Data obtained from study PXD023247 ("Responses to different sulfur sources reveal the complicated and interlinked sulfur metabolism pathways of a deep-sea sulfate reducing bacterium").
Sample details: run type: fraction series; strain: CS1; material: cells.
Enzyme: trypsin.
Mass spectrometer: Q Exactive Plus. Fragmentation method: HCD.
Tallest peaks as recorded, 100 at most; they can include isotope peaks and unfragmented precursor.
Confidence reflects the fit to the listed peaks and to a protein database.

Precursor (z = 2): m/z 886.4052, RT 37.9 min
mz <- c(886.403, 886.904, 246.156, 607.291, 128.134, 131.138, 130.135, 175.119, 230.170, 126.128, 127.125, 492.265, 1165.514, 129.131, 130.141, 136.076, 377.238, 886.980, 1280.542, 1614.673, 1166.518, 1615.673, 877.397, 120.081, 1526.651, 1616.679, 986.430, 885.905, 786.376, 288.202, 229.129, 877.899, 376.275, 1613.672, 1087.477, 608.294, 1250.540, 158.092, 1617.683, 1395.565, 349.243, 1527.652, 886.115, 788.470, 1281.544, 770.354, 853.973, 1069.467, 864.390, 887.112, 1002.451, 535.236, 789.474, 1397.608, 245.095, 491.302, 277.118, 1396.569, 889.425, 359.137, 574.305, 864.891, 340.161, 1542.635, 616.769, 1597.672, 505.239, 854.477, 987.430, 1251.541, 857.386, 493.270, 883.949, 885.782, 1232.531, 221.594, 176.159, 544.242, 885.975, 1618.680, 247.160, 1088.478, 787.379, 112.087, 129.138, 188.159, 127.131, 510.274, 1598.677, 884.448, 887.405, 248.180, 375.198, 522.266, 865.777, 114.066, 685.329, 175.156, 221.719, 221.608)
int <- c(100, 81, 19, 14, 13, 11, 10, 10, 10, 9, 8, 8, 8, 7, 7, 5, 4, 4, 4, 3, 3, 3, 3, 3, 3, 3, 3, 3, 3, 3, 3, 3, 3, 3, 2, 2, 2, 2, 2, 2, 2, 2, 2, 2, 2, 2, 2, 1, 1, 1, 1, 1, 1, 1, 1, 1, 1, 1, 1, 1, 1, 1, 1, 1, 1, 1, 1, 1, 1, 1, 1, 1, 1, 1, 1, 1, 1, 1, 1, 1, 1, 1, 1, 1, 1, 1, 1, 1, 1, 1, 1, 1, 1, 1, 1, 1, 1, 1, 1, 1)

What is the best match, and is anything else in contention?
[TMT6plex]-FDDYSETYFEAR (confidence 99%)

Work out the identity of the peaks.
ion	m/z
precursor++	886.403
precursor++ iso1	886.904
y2	246.156
b3	607.291
tag reporter	128.134
tag reporter	131.138
tag reporter	130.135
y1	175.119
intact tag	230.170
tag reporter	126.128
tag reporter	127.125
b2	492.265
y9	1165.514
tag reporter	129.131
tag reporter	130.141
imm Y	136.076
b1	377.238
y10	1280.542
y9 iso1	1166.518
precursor-H2O++	877.397
imm F	120.081
b10	1526.651
b6	986.430
y6	786.376
y2-NH3	229.129
precursor-H2O++ iso1	877.899
b7	1087.477
b3 iso1	608.294
b8	1250.540
y1-NH3	158.092
y11	1395.565
a1	349.243
b10 iso1	1527.652
y10 iso1	1281.544
b4	770.354
b7-H2O	1069.467
y8	1002.451
b9	1397.608
int FE	277.118
y11 iso1	1396.569
y4-NH3	505.239
b6 iso1	987.430
b8 iso1	1251.541
b5	857.386
b2 iso1	493.270
b8-H2O	1232.531
y2 iso1	247.160
b7 iso1	1088.478
y6 iso1	787.379
imm R-NH3	112.087
tag reporter	129.138
tag reporter	127.131
precursor++ iso2	887.405
y3	375.198
y4	522.266
y5	685.329

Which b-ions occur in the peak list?
b1, b2, b3, b4, b5, b6, b7, b8, b9 and b10.